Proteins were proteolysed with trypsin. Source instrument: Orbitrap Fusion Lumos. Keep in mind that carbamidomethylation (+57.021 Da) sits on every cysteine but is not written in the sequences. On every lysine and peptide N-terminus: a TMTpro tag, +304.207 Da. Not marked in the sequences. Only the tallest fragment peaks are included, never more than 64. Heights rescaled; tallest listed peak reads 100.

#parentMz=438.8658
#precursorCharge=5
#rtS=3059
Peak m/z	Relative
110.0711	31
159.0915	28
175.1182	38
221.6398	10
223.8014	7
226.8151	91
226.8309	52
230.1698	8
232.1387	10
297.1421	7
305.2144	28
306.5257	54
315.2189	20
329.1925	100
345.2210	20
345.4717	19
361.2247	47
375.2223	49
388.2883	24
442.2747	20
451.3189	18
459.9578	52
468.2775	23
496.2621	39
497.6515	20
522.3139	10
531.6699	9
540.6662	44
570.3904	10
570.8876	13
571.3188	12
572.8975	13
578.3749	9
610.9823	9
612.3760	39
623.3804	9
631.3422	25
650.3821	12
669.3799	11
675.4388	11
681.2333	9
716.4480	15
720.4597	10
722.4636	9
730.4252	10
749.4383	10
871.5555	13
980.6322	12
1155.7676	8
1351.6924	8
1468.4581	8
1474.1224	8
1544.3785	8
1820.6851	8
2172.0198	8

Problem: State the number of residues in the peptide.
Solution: Residue count: 14.

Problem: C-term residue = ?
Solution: Arginine (R)

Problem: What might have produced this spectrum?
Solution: HLGHPVKLEIEPGR (99%)

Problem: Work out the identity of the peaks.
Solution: 175.1182 is y(1) | 232.1387 is y(2) | 329.1925 is y(3) | 571.3188 is y(5) | 623.3804 is y(8)(2+) | 442.2747 is b(1) | 221.6398 is b(1)(2+) | 612.3760 is b(3) | 749.4383 is b(4) | 375.2223 is b(4)(2+) | 459.9578 is b(7)(3+) | 497.6515 is b(8)(3+) | 540.6662 is b(9)(3+) | 675.4388 is internal KLE | 871.5555 is internal PVKLE | 110.0711 is immonium H | 305.2144 is intact tag